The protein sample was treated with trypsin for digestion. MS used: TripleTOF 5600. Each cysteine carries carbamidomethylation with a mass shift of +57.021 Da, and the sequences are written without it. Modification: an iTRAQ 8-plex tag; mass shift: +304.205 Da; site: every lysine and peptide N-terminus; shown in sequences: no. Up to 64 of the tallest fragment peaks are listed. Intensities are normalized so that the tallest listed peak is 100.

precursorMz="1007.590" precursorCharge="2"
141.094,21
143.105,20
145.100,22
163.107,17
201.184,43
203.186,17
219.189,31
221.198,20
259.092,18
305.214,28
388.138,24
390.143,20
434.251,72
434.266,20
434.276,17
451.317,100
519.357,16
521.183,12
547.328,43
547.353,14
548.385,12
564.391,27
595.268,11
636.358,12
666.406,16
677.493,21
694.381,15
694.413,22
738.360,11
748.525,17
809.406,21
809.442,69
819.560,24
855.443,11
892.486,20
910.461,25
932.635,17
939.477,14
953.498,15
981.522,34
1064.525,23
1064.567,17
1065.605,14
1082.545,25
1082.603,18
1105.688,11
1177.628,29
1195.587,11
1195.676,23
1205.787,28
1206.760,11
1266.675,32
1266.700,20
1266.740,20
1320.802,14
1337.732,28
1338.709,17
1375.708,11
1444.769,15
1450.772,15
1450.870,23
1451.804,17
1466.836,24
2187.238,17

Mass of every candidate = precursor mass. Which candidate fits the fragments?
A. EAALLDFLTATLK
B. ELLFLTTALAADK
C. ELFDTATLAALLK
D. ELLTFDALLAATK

C.

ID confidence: 99%
Peak assignments: y(1)+ at 451.317, b(1)+ at 434.251, b(4)+ at 809.442, b(2)+ at 547.328, b(6)+ at 981.522, b(8)-H2O+ at 1177.628, y(9)+ at 1205.787, b(10)+ at 1337.732, cleaved tag at 305.214, y(2)+ at 564.391, b(7)+ at 1082.545, b(5)+ at 910.461, y(5)+ at 819.560, b(8)+ at 1195.676, y(11)-NH3+ at 1450.870, b(3)+ at 694.413, y(3)+ at 677.493, b(5)-H2O+ at 892.486, b(9)+ at 1266.700, y(6)+ at 932.635, y(1)-NH3+ at 434.276, b(7)-H2O+ at 1064.567, y(4)+ at 748.525, a(2)+ at 519.357, a(3)+ at 666.406, b(11)+ at 1450.772, y(10)+ at 1320.802